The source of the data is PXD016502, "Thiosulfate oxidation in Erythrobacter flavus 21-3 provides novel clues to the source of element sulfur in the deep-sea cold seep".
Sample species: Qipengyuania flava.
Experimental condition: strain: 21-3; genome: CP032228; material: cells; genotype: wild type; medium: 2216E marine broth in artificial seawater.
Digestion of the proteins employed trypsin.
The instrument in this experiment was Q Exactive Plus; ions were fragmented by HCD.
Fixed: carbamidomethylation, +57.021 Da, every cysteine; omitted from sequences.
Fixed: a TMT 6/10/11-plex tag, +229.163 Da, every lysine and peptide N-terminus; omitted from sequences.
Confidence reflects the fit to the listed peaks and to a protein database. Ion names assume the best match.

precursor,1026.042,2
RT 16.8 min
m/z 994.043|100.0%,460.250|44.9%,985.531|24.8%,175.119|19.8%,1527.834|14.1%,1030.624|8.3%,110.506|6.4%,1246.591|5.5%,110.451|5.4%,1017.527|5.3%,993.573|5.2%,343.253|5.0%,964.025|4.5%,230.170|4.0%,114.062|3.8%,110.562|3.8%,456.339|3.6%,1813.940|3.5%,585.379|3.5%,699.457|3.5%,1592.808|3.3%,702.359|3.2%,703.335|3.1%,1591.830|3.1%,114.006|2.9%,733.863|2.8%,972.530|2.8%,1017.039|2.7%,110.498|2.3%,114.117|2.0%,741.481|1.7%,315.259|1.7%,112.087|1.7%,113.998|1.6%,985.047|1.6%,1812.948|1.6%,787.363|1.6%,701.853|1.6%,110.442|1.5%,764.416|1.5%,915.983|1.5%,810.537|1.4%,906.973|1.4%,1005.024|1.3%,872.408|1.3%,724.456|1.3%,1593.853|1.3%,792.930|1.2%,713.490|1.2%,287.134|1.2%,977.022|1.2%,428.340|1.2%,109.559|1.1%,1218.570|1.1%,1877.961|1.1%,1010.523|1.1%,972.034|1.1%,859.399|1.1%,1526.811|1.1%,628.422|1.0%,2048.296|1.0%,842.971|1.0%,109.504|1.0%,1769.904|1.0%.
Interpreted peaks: y1 = 175.119, y4 = 460.250, y7 = 703.335, b1 = 343.253, b2 = 456.339, b3 = 585.379, b4 = 741.481, b12 = 1591.830, y2-NH3 = 287.134, y8-NH3 = 787.363, b4-NH3 = 724.456, b12-CH4SO = 1527.834, a1 = 315.259, a2 = 428.340, a4 = 713.490, parent-CH4SO(2+) = 994.043, parent-H2O(2+) = 1017.039, parent-NH3(2+) = 1017.527, Imm-R-NH3 = 112.087, cleaved tag = 230.170
Top candidate: IIERPM[+15.9949]YVTGADGVER 0.90
Modified residues: oxidation on M6
Formula: C86[13C]4H148N23[15N]O28S
Neutral mass: 2050.069 Da